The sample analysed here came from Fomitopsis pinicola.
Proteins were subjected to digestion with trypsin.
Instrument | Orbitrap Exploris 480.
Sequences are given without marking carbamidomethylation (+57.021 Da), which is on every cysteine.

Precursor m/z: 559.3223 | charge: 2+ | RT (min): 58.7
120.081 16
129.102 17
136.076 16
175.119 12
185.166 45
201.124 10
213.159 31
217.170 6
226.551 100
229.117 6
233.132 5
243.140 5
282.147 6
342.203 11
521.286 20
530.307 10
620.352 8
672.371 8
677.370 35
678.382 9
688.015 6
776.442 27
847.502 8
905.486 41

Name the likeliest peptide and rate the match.
IVEVGVAAFGR (confidence 99%)

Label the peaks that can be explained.
| m/z | ion |
|---|---|
| 175.119 | y1 |
| 521.286 | y5 |
| 620.352 | y6 |
| 677.370 | y7 |
| 776.442 | y8 |
| 905.486 | y9 |
| 213.159 | b2 |
| 342.203 | b3 |
| 185.166 | a2 |
| 201.124 | internal VE-CO |
| 229.117 | internal VE |
| 120.081 | imm F |

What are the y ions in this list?
y1, y5, y6, y7, y8 and y9.

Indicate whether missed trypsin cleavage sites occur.
No, none.

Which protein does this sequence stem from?
NAD(P)-binding protein (DAEQUDRAFT_663485, A0A165T2T3, Daedalea quercina), residues 81 to 91; the same sequence is also encoded elsewhere (other genes: 1).